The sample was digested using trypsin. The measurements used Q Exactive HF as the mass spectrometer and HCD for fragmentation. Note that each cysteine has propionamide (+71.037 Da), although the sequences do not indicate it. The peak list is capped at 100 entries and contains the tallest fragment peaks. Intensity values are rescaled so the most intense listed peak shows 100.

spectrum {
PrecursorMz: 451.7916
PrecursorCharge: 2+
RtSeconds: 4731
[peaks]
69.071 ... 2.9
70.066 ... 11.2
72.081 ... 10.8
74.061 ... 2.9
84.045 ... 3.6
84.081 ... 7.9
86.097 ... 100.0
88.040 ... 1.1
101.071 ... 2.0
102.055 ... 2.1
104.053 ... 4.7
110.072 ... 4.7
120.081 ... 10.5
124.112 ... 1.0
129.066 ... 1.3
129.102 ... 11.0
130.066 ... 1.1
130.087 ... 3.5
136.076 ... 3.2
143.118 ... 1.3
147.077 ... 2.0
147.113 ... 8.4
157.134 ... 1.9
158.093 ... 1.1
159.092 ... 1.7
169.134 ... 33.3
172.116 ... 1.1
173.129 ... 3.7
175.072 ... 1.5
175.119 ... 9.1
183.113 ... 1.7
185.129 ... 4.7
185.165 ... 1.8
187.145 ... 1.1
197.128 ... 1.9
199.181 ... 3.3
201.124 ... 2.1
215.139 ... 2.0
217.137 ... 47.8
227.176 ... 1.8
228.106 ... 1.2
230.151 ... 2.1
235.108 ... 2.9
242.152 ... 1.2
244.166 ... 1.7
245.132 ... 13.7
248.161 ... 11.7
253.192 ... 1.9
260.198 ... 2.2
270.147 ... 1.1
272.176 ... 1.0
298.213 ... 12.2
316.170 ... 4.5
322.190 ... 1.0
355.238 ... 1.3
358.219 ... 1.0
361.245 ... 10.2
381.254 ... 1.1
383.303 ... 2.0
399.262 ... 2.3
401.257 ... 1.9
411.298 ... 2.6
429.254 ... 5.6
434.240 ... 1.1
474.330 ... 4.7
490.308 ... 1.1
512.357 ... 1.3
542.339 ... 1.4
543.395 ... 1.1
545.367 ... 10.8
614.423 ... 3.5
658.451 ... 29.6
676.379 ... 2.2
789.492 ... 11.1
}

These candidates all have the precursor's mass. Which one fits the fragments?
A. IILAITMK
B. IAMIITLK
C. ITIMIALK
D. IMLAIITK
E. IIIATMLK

Answer: D
Matched b and y ions stand at 4 for A, 9 for B, 4 for C, 11 for D and 5 for E.

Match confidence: 0.99
Marked peaks: y1 = 147.113, y2 = 248.161, y3 = 361.245, y4 = 474.330, y5 = 545.367, y6 = 658.451, y7 = 789.492, b2 = 245.132, b3 = 358.219, b4 = 429.254, b5 = 542.339, y1-H2O = 129.102, y1-NH3 = 130.087, y2-H2O = 230.151, a2 = 217.137, a4 = 401.257, LA-CO internal = 157.134, LA internal = 185.129, IT-CO internal = 187.145, IT-H2O internal = 197.128, II-CO internal = 199.181, IT internal = 215.139, II internal = 227.176, LAI internal = 298.213, MLA internal = 316.170, AIIT internal = 399.262, LAII internal = 411.298, imm T = 74.061, imm K-NH3 = 84.081, imm L/I = 86.097, imm M = 104.053